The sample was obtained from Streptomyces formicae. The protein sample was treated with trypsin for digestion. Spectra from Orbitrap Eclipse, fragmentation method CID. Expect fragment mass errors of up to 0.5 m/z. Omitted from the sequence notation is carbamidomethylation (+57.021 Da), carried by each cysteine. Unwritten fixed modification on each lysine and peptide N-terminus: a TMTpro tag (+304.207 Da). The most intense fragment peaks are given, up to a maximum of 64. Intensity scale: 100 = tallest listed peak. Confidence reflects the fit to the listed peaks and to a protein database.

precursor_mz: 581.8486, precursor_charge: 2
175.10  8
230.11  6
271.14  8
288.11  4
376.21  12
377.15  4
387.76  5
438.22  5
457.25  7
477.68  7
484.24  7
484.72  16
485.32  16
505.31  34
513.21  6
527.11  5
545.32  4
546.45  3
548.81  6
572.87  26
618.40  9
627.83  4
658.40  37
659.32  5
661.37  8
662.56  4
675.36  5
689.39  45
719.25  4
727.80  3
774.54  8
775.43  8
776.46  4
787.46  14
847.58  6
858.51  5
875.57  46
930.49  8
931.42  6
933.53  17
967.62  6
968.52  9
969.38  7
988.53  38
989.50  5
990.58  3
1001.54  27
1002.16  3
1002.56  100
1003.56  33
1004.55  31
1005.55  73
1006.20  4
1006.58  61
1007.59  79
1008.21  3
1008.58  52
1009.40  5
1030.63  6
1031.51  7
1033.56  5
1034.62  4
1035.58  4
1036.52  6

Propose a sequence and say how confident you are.
AELAWLR
Estimated probability: 99%

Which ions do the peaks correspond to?
b_5 (875.57) | b_4 (689.39) | b_6 (988.53) | y_5 (658.40) | b_2 (505.31) | precursor-18(2+) (572.87) | y_6 (787.46) | b_1 (376.21) | b_3 (618.40) | a_4 (661.37) | y_2-17 (271.14) | y_1 (175.10) | y_3-17 (457.25) | y_5 iso1 (659.32) | b_6 iso1 (989.50) | b_1 iso1 (377.15) | y_4 (545.32) | y_2 (288.11)